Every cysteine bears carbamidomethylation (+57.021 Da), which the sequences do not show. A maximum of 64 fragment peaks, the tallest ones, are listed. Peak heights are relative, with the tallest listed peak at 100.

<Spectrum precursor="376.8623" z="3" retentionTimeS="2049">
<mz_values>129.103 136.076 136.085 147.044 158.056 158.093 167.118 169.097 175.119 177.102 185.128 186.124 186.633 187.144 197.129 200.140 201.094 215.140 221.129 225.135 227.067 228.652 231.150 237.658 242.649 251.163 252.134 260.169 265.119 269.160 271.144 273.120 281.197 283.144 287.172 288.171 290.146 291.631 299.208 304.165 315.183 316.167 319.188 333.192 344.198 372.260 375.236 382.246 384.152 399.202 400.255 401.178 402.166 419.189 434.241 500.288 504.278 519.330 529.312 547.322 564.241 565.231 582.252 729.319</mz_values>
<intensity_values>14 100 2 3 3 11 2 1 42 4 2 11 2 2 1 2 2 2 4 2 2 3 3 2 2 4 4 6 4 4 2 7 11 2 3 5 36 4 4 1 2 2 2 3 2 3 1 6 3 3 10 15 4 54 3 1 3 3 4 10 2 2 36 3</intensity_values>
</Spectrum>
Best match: GKITFYEDR - high, 99%
PTMs: none | Intensity explained: 77% | Observed mass: 1127.565 Da
Identified fragments: 175.12 = y1 +R, 290.15 = y2 +D, 419.19 = y3 +E, 582.25 = y4 +Y, 291.63 = y4(2+), 729.32 = y5 +F, 186.12 = b2 +GK, 299.21 = b3 +I, 400.26 = b4 +T, 547.32 = b5 +F, 158.09 = y1-NH3, 273.12 = y2-NH3, 401.18 = y3-H2O, 402.17 = y3-NH3, 201.09 = y3-H2O(2+), 564.24 = y4-H2O, 565.23 = y4-NH3, 169.10 = b2-NH3, 281.20 = b3-H2O, 382.25 = b4-H2O, 529.31 = b5-H2O, 372.26 = a4, 519.33 = a5, 187.14 = internal IT-CO, 197.13 = internal IT-H2O, 215.14 = internal IT, 136.08 = imm. Y

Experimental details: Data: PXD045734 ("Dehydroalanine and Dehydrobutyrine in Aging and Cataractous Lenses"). Organism of origin: Homo sapiens. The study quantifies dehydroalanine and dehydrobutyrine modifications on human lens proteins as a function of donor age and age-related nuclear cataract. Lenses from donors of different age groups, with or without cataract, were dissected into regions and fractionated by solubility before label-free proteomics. Sample conditions: material: lens fiber cells; extract: urea-insoluble fraction; lens region: outer nucleus. The proteins underwent trypsin digestion. Note that the data were acquired on Q Exactive with HCD fragmentation.